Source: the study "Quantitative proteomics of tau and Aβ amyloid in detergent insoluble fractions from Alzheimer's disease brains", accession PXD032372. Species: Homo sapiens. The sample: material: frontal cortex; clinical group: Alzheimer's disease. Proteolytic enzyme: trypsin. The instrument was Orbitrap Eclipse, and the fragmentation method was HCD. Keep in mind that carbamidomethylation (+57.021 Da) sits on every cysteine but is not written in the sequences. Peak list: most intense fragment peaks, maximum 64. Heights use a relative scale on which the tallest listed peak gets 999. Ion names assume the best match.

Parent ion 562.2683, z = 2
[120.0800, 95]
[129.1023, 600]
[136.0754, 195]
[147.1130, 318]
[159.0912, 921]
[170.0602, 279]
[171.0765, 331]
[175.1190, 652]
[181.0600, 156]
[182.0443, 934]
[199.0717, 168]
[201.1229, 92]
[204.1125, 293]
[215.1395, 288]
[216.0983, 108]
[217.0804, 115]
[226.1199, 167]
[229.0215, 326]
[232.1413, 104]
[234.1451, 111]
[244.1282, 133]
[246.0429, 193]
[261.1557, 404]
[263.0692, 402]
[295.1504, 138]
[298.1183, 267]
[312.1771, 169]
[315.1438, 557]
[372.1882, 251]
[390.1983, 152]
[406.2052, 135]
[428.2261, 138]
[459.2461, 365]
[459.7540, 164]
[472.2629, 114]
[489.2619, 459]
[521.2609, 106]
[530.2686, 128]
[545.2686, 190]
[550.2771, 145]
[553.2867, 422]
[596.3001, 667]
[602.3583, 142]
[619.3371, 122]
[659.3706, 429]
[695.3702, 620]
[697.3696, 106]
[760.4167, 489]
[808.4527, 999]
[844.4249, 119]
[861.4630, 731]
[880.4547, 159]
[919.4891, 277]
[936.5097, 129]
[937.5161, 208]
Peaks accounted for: y1-H2O = 129.1023, y1 = 147.1130, b2-CH4SO = 199.0717, y2-NH3 = 244.1282, y2 = 261.1557, b2 = 263.0692, y3-H2O = 372.1882, y3 = 390.1983, y4 = 489.2619, prec-CH4SO²⁺ = 530.2686, y5 = 602.3583, y6 = 659.3706, y7 = 760.4167, y8 = 861.4630
Likeliest peptide: DM[Oxidation]TTGIVENK
Chance of being right: 99%
Mods: oxidation on M2; Chemical formula: C45H78N12O19S; Calculated monoisotopic mass: 1122.5227 Da; Matched intensity: 29%; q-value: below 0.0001; Species: Homo sapiens; Residues whose order the peaks leave open: D1-M2
Likely co-fragmented peptide: WQIVHFHR (2+, m/z 561.80): y1 = 175.1190, y2 = 312.1771, b2 = 315.1438, b3 = 428.2261, y3 = 459.2461, y4 = 596.3001, y5 = 695.3702, y6 = 808.4527, y7 = 936.5097